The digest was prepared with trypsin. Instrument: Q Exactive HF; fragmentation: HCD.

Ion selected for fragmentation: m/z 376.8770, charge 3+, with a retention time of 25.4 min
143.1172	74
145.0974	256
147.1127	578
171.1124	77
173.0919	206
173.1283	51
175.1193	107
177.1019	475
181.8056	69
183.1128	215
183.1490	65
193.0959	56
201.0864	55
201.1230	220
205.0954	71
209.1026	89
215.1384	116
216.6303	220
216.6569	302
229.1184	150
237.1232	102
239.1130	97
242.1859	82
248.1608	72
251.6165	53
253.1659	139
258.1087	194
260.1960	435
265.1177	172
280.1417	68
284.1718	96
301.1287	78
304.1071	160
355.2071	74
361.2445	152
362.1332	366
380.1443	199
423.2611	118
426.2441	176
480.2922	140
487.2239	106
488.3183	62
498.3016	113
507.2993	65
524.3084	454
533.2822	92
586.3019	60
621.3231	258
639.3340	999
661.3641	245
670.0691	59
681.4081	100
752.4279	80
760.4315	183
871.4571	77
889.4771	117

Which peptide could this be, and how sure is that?
GFTAAGVVAAHK (confidence 99%)

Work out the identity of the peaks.
y(1)+ 147.1127, a(2)+ 177.1019, b(2)+ 205.0954, y(2)+ 284.1718, y(3)+ 355.2071, y(4)+ 426.2441, b(6)-H2O+ 487.2239, b(7)-H2O+ 586.3019, y(7)+ 681.4081, y(8)+ 752.4279

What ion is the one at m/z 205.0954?
m/z 205.0954: b(2)+, the first 2 residues (GF), charge 1+.

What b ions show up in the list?
b2.